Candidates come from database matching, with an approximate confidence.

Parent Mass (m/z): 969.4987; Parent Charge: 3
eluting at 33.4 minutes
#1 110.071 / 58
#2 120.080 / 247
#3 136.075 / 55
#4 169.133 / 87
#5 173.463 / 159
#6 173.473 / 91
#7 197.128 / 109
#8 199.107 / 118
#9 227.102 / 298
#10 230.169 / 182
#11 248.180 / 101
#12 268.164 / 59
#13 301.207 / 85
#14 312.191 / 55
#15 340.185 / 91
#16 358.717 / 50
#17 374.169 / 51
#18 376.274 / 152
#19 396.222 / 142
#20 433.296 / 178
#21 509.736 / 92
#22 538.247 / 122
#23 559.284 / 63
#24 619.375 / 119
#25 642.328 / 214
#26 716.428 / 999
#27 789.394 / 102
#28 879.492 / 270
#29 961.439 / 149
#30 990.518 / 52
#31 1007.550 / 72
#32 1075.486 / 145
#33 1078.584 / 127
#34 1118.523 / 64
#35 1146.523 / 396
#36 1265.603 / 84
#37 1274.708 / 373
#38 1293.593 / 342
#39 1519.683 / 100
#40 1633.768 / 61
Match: [TMT6plex]-APEDFGDGGAFPEIPVAQYPWGK[TMT6plex] [very strong]
Theoretical neutral mass: 2905.4692 Da
Precursor mass error: +1.7 ppm
Explained intensity: 88%
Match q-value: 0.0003
Protein: Pre-mRNA-processing protein 45 (CTHT_0061180, G0SF87)
Residues: 64-86
Species: Chaetomium thermophilum
Precursor neutral mass: 2905.474 Da
Ions assigned: F immonium at 120.080, Y immonium at 136.075, internal PV-CO at 169.133, internal PV at 197.128, internal PE-CO at 199.107, internal PE at 227.102, cleaved tag at 230.169, internal PVA at 268.164, b1+ at 301.207, internal PEI at 340.185, y4++ at 358.717, internal FPE at 374.169, y1+ at 376.274, internal PVAQ at 396.222, y2+ at 433.296, internal PVAQY at 559.284, y3+ at 619.375, b4+ at 642.328, y4+ at 716.428, b5+ at 789.394, y5+ at 879.492, b7+ at 961.439, y6-NH3+ at 990.518, y6+ at 1007.550, b9+ at 1075.486, y7+ at 1078.584, a10+ at 1118.523, b10+ at 1146.523, a11+ at 1265.603, y9+ at 1274.708, b11+ at 1293.593, b13+ at 1519.683

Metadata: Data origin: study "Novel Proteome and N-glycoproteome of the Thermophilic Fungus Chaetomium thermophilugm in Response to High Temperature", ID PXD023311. The origin of the sample is Thermochaetoides thermophila. Digestion: trypsin. The mass spectrometer used was Q Exactive Plus, with HCD as the fragmentation method.